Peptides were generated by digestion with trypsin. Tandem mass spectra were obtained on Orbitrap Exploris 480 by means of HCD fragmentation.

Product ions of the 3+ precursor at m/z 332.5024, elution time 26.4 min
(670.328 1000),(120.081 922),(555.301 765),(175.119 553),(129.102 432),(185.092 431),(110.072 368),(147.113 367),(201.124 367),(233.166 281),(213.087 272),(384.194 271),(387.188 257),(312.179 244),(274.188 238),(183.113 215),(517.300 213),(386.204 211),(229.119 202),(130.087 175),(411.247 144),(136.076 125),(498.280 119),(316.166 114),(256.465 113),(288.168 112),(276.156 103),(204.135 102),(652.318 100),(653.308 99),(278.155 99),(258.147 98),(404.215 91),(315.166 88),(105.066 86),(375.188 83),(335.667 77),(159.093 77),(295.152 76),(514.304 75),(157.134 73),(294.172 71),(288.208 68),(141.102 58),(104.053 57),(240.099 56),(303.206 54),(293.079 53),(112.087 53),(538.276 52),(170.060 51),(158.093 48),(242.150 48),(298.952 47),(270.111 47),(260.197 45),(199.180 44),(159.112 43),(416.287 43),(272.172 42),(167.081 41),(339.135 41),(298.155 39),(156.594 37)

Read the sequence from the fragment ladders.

The precursor ion at m/z 332.5024 carries charge 3+, so its neutral mass is 994.485 Da.

The y ions, taken from the C-terminus, build up from water plus a proton (19.018):
y1 175.119: +156.101 = R
y2 312.179: +137.060 = H
y3 411.247: +99.068 = V
y4 498.280: +87.033 = S
y5 555.301: +57.021 = G
y6 670.328: +115.027 = D
From the end of the y ladder to the whole peptide (MH+): 325.16 = an unresolved gap

That gives <325.16>DGSVHR; these steps do not settle the rest.

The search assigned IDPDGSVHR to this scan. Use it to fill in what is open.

325.16 = IDP (calculated 325.164)
Peptide mass: 994.483 Da (calculated).

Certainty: 0.99
Identified fragments: 175.119 y1 | 312.179 y2 | 156.594 y2++ | 411.247 y3 | 498.280 y4 | 555.301 y5 | 278.155 y5++ | 670.328 y6 | 335.667 y6++ | 384.194 y7++ | 256.465 y7+++ | 229.119 b2 | 158.093 y1-NH3 | 295.152 y2-NH3 | 538.276 y5-NH3 | 652.318 y6-H2O | 653.308 y6-NH3 | 375.188 y7-H2O++ | 201.124 a2 | 185.092 DP-CO internal | 213.087 DP internal | 270.111 PDG internal | 110.072 imm H | 112.087 imm R-NH3